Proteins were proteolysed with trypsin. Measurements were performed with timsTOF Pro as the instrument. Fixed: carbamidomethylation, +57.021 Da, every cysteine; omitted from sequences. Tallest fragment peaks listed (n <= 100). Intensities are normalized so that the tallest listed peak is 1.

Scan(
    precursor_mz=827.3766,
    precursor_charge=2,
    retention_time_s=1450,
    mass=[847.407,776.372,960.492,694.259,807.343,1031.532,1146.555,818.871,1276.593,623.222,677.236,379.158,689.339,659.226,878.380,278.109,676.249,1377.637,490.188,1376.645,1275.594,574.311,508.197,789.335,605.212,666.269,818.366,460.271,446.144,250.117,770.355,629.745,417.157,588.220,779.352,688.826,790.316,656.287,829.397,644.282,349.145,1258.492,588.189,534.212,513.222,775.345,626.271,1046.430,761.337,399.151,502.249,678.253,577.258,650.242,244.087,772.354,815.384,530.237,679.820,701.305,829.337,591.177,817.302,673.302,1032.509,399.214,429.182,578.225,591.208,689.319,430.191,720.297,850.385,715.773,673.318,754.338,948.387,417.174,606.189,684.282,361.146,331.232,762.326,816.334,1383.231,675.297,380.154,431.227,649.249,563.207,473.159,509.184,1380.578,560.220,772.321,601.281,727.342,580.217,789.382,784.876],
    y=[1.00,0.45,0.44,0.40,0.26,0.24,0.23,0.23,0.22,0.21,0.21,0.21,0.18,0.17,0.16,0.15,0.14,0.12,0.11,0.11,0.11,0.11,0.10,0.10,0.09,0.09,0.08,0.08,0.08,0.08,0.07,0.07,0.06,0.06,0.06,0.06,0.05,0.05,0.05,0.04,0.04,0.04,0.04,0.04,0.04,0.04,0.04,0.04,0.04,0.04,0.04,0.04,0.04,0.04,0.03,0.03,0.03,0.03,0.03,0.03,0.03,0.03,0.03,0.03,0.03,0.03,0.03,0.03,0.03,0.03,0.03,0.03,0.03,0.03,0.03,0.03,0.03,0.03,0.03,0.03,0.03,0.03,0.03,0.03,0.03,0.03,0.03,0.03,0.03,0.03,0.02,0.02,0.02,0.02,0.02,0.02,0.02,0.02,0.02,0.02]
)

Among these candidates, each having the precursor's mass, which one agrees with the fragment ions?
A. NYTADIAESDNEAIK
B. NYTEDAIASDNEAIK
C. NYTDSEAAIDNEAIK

Answer: B, NYTEDAIASDNEAIK.

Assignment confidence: secure, 99%
Peak assignments:
mz,ion
250.117,a(2)
278.109,b(2)
331.232,y(3)
361.146,b(3)-H2O
379.158,b(3)
417.157,internal-TEDA
460.271,y(4)
490.188,b(4)-H2O
508.197,b(4)
509.184,internal-YTED
574.311,y(5)
605.212,b(5)-H2O
606.189,b(5)-NH3
623.222,b(5)
666.269,a(6)
676.249,b(6)-H2O
677.236,b(6)-NH3
679.820,y(13)-H2O(2+)
688.826,y(13)(2+)
689.339,y(6)
694.259,b(6)
761.337,y(14)-H2O(2+)
770.355,y(14)(2+)
776.372,y(7)
779.352,a(7)
789.335,b(7)-H2O
790.316,b(7)-NH3
807.343,b(7)
818.366,p-H2O(2+)
818.871,p-NH3(2+)
829.397,y(8)-H2O
847.407,y(8)
850.385,a(8)
878.380,b(8)
948.387,b(9)-NH3
960.492,y(9)
1031.532,y(10)
1146.555,y(11)
1275.594,y(12)
1376.645,y(13)
1377.637,y(13) isotope